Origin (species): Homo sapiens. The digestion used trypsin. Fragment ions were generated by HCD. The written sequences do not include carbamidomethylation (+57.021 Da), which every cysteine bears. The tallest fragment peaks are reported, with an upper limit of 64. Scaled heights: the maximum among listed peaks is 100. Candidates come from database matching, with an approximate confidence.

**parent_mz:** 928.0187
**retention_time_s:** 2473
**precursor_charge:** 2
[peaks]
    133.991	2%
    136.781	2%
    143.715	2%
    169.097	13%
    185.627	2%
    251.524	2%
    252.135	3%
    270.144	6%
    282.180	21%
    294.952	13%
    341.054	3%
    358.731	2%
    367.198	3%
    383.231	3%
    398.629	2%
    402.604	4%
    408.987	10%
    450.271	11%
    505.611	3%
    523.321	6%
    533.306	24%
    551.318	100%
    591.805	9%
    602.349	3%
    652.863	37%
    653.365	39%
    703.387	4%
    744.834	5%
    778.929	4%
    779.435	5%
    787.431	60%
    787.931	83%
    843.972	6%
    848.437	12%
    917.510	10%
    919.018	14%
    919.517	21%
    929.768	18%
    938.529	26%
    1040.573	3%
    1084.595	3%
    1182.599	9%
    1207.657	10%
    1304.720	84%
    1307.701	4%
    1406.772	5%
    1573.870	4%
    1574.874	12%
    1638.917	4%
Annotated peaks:
- 602.349: y6
- 938.529: y10
- 1207.657: y13 +PAT
- 1304.720: y14 +P
- 652.863: y14^2
- 703.387: y15^2 +T
- 787.431: y17^2 +PA
- 843.972: y18^2 +L
- 169.097: b2 +PA
- 282.180: b3 +L
- 450.271: b5 +PA
- 551.318: b6 +T
- 917.510: b10
- 533.306: b6-18
- 523.321: a6
- 919.018: prec-18^2
- 252.135: int PAT-18
- 270.144: int PAT
- 367.198: int PATP
- 383.231: int LPAT
- 653.365: y14^2 13C
- 787.931: y17^2 13C
- 919.517: prec-18^2 13C
Rank 1: PALPATPPATPPAASPSALK - strong
PTMs: none | Molecular formula: C85H139N21O25 | Error: -1.2 ppm | Share of listed intensity explained: 80% | Backbone bonds with an ion: 7 of 19 | Measured neutral mass: 1854.023 Da | Stretches of unproven order: P1-A2, P4-A5, P8-T10, P11-A14, S15-K20